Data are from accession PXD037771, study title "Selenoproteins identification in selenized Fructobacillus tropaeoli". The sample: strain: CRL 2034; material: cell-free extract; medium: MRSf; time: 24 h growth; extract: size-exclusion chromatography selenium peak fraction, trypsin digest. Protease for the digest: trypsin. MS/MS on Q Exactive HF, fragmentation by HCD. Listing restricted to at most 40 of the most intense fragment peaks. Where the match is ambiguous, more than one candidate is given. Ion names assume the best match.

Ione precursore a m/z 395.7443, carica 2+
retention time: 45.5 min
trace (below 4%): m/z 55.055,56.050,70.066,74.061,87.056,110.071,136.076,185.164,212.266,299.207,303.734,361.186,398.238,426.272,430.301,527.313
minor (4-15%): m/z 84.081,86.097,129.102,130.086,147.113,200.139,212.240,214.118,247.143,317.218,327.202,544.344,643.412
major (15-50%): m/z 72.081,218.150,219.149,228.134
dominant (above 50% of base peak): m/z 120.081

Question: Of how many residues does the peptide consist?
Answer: 7 residues long.

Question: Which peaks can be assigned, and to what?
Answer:
- immonium F, 120.081
- a2, 219.149
- immonium V, 72.081
- int(NI), 228.134
- y2, 218.150
- y2-H2O, 200.139
- int(VNI), 327.202
- y5, 544.344
- y3, 317.218
- immonium L/I, 86.097
- y1, 147.113
- y1-H2O, 129.102
- immonium K-NH3, 84.081
- y6, 643.412
- int(VN), 214.118
- b2, 247.143
- y1-NH3, 130.086
- y4, 430.301
- b3, 361.186
- int(NIVA), 398.238
- y5-NH3, 527.313
- y3-H2O, 299.207
- int(VNIV), 426.272
- immonium N, 87.056

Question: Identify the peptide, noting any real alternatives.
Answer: FVNIVAK
Conf.: 99%

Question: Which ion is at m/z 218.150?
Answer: At m/z 218.150 the ion is y2, which denotes the last 2 residues (AK), charge 1+.

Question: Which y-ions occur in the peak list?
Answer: y1, y2, y3, y4, y5 and y6.